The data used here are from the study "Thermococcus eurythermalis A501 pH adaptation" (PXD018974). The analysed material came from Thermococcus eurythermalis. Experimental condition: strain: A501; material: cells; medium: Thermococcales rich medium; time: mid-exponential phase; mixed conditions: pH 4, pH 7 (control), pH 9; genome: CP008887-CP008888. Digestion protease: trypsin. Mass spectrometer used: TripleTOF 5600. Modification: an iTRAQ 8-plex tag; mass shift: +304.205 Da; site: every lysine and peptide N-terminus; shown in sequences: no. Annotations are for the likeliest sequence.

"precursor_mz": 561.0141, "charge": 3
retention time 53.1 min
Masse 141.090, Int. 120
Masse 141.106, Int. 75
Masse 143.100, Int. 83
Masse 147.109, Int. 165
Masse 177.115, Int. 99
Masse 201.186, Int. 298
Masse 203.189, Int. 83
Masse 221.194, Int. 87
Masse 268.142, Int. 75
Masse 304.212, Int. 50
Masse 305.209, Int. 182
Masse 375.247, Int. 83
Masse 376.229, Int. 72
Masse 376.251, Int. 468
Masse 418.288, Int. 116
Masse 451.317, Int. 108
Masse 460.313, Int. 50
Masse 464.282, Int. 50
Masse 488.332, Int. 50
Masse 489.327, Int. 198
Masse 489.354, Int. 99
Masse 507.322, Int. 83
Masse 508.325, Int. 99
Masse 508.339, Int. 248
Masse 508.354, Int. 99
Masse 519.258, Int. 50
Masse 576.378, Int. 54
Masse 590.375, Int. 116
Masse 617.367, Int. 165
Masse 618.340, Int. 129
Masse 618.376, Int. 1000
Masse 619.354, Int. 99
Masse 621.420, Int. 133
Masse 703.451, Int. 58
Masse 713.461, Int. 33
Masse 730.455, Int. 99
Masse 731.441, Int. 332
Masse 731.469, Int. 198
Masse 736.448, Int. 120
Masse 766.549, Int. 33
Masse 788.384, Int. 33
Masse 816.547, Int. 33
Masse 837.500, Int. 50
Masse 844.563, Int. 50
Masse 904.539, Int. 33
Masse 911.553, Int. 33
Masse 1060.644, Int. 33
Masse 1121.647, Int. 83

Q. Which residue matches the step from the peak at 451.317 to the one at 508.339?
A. Delta = 57.022; match: glycine (G) (residue mass 57.021).

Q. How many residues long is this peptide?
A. 10 residues long.

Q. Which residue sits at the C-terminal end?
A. Lysine, written K.

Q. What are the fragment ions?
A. y1 = 451.317, y2 = 508.339, y3 = 621.420, y4 = 736.448, y5 = 837.500, b1 = 376.251, b2 = 489.327, b3 = 618.376, b4 = 731.469, b4-H2O = 713.461, a3 = 590.375, whole tag = 305.209

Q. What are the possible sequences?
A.
  ALEILTDLGK [near certain]

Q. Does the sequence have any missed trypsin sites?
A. Count: 0.

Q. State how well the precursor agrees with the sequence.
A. The calculated m/z comes out at 561.0167, for an error of -4.6 ppm.

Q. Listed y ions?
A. y1, y2, y3, y4 and y5.

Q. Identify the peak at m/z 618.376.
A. The signal at m/z 618.376 is annotated b3: the first 3 residues (ALE), charge 1+.